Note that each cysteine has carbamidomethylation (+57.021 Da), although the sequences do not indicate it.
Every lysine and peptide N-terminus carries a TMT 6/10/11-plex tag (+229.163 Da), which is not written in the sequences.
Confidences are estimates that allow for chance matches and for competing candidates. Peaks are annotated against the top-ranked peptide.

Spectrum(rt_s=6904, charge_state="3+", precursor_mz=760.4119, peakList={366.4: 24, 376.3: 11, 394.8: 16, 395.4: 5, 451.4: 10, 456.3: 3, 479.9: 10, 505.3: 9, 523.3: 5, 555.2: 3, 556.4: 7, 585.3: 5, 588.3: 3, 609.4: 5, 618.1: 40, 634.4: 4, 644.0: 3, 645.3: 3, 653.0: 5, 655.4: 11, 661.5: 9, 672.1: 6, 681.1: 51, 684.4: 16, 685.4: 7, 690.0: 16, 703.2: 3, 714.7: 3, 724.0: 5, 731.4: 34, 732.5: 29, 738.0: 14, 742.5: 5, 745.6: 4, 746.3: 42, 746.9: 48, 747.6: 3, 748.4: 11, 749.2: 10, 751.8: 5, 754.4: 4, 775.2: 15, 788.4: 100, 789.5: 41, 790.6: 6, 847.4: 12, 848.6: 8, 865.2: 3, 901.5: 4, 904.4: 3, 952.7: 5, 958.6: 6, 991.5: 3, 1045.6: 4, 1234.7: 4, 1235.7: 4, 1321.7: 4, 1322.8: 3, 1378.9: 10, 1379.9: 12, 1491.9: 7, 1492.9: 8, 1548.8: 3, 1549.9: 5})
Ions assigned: 376.3 (y1 +K), 505.3 (y2 +E), 634.4 (y3 +E), 731.4 (y4 +P), 366.4 (y4^2), 788.4 (y5 +G), 394.8 (y5^2), 901.5 (y6 +I), 451.4 (y6^2), 958.6 (y7 +G), 479.9 (y7^2), 1045.6 (y8 +S), 523.3 (y8^2), 588.3 (y9^2 +E), 456.3 (b2 +LL), 585.3 (b3 +E), 684.4 (b4 +V), 847.4 (b5 +Y), 991.5 (b7 +GS), 1234.7 (b9 +NE), 618.1 (b9^2), 1321.7 (b10 +S), 661.5 (b10^2), 1378.9 (b11 +G), 690.0 (b11^2), 1491.9 (b12 +I), 746.9 (b12^2), 1548.8 (b13 +G), 775.2 (b13^2), 681.1 (b11-H2O^2), 754.4 (p-H2O^3), 685.4 (b4 isotope), 789.5 (y5 isotope), 848.6 (b5 isotope), 1322.8 (b10 isotope)
Interpretation: LLEVYGSNESGIGPEEK
Reliability: confident
Lower-ranked matches: none
Chemical formula: C95[13C]8H165N21[15N]2O34; Precursor mass error: +1.8 ppm; Share of listed intensity explained: 71%; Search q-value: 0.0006; Protein match: Aminopeptidase M1-D (PAPYR_6207, A0ABQ8UFP6); Protein's organism: Paratrimastix pyriformis; Neutral mass: 2278.214 Da

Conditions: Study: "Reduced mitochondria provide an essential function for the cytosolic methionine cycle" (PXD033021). Species: Paratrimastix pyriformis. Conditions of this sample: material: cells; tmt channels: differential centrifugation subcellular fractions (LOPIT). Proteins were cut into peptides with trypsin. Fragmentation was carried out by CID, with Orbitrap Fusion as the instrument. Fragment tolerance: 0.5 m/z.